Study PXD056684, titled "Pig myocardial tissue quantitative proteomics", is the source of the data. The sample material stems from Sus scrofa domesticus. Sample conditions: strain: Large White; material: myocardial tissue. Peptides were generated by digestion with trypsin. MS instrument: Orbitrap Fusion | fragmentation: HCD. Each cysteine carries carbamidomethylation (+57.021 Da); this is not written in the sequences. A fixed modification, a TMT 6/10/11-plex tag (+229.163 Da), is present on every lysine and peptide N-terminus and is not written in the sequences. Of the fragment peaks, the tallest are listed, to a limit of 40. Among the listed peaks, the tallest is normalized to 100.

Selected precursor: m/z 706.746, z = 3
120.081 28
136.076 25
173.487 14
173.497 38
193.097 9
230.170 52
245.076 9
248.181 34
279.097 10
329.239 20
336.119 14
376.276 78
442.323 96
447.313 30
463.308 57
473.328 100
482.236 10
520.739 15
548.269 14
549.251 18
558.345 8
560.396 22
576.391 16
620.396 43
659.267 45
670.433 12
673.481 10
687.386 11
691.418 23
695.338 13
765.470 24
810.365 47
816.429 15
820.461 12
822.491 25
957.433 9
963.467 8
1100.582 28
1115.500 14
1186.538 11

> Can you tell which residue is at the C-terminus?
That is lysine (K).

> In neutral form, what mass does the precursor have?
Take the m/z, subtract 1.00728, multiply what remains by 3, and you get 2117.216 Da.

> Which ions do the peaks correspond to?
120.081 imm F | 136.076 imm Y | 230.170 cleaved tag | 279.097 int(YD) | 329.239 b1 | 336.119 int(GYD) | 376.276 y1 | 442.323 b2 | 473.328 y2 | 620.396 y3 | 659.267 int(PPEGYD) | 765.470 b5 | 822.491 b6 | 1100.582 b8

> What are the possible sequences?
VIPPEGYDVVTVFPK, 99%
Probably mixed in: TCGFDFTGALEDISK [z=3] - 463.308 y2 | 548.269 b3 | 576.391 y3 | 691.418 y4 | 695.338 b4 | 810.365 b5 | 820.461 y5 | 957.433 b6 | 1115.500 b8 | 1186.538 b9